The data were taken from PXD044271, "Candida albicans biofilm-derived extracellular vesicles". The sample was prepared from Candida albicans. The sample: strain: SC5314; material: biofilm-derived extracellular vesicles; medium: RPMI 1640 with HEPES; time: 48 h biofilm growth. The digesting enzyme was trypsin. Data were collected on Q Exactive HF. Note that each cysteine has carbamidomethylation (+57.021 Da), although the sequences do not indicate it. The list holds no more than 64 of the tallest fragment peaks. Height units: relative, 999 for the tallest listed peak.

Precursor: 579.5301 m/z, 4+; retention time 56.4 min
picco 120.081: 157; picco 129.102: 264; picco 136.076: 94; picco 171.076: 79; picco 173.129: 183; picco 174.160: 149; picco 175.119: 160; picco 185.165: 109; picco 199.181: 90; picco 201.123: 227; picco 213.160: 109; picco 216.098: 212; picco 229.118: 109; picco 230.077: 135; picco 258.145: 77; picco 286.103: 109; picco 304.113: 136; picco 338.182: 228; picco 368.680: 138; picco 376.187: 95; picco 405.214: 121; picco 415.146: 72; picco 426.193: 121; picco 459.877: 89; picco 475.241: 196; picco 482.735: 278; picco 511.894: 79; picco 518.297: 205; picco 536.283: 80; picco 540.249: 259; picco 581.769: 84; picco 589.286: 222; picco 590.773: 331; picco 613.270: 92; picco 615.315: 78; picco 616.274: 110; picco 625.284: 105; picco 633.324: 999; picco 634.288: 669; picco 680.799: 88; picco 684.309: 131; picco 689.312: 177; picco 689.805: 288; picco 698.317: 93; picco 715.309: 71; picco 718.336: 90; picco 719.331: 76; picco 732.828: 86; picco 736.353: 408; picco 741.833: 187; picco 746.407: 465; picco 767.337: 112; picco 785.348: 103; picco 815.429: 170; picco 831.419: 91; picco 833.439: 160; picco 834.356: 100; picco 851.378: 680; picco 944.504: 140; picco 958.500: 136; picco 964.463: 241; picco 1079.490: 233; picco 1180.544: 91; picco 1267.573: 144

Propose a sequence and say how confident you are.
KEFIDLSSQSTDIDFNHYR (confident)

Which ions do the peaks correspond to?
b5 = 633.324, y6 = 851.378, y10 2+ = 634.288, b6 = 746.407, y5 = 736.353, y9 2+ = 590.773, y11-NH3 2+ = 689.805, y7 2+ = 482.735, y8 2+ = 540.249, y7 = 964.463, y8 = 1079.490, y2 = 338.182, internal-LS = 201.123, y4 = 589.286, internal-SQ = 216.098, b4 = 518.297, y3 = 475.241, y12 2+ = 741.833, internal-LS-CO = 173.129, y11-H2O 2+ = 689.312, b7-H2O = 815.429, y1 = 175.119, b7 = 833.439, imm(F) = 120.081, y10 = 1267.573, y5 2+ = 368.680, internal-STD = 304.113, y6 2+ = 426.193, b3 = 405.214, internal-ID = 229.118, internal-STD-H2O = 286.103, y10-H2O 2+ = 625.284, y13 2+ = 785.348, y6-NH3 = 834.356, internal-FID = 376.187, imm(Y) = 136.076, y11 2+ = 698.317, y9 = 1180.544, y12-H2O 2+ = 732.828, y9-H2O 2+ = 581.769, b5-H2O = 615.315, b2 = 258.145, y5-NH3 = 719.331

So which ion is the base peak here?
m/z 633.324: b5, the first 5 residues (KEFID), charge 1+.

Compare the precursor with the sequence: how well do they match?
m/z (calc) = 579.5289; error = +2.0 ppm.

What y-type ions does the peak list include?
y1, y2, y3, y4, y5, y6, y7, y8, y9, y10, y11, y12 and y13.